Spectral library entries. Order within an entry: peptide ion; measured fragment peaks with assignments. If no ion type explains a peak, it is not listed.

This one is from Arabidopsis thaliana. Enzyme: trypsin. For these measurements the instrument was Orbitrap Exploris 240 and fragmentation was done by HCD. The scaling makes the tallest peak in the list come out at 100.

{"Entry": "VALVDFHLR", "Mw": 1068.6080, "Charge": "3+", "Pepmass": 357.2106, "masses": [110.072,120.081,143.119,175.120,213.137,288.203,572.332,687.359,786.434], "heights": [2.6,100.0,6.0,6.1,3.0,1.9,2.5,6.8,4.5], "assignment": ["imm(H)","imm(F)","a(2)","y(1)","y(3)^2","y(2)","y(4)","y(5)","y(6)"]}
Estimated probability: 99%